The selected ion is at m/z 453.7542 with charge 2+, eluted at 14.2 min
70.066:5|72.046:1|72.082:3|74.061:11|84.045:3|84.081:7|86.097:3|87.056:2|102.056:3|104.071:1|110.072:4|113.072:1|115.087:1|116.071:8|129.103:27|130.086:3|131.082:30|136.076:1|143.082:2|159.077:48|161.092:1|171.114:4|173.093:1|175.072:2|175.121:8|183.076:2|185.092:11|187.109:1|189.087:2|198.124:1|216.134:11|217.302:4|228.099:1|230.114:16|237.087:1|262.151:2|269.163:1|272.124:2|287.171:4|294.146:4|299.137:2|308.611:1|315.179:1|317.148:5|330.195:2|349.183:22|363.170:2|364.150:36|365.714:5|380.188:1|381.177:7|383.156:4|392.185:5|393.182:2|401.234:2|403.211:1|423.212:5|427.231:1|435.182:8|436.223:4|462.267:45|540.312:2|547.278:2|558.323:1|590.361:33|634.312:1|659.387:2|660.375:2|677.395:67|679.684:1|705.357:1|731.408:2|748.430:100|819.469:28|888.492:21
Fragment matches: 175.121 -> y1; 262.151 -> y2; 349.183 -> y3; 462.267 -> y4; 590.361 -> y5; 677.395 -> y6; 748.430 -> y7; 819.469 -> y8; 159.077 -> b2; 230.114 -> b3; 317.148 -> b4; 558.323 -> b6; 287.171 -> y5-NH3^2; 659.387 -> y6-H2O; 660.375 -> y6-NH3; 330.195 -> y6-H2O^2; 731.408 -> y7-NH3; 365.714 -> y7-H2O^2; 401.234 -> y8-H2O^2; 299.137 -> b4-H2O; 427.231 -> b5-H2O; 540.312 -> b6-H2O; 131.082 -> a2; 115.087 -> int AA-CO; 143.082 -> int AA; 175.072 -> int SS; 198.124 -> int SK-H2O; 216.134 -> int SK; 84.081 -> imm. K-NH3; 86.097 -> imm. L/I
Assignment: SAASKISSR
Assignment confidence: high, 99%
Alternative assignments: none
Modifications: none
Chemical formula: C36H67N13O14
Calculated mass: 905.4930 Da
Explained intensity: 68%
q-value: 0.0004
Protein match: PHD and RING finger domain-containing protein 1 (PHRF1, Q9P1Y6)
Species: Homo sapiens
Measured neutral mass: 905.494 Da
Residues whose order the peaks leave open: none

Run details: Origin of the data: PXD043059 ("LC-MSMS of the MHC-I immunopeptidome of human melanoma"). Organism(s): Homo sapiens. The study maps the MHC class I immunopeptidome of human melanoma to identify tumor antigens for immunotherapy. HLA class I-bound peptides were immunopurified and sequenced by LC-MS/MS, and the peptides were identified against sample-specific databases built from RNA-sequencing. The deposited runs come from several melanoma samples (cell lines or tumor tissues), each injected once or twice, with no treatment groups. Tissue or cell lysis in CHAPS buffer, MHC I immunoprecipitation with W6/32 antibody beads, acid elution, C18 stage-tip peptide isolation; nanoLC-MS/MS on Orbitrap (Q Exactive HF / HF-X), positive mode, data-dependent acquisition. Sample conditions: extract: MHC class I immunoprecipitated peptides. The spectra come from peptides that were not subjected to protease digestion.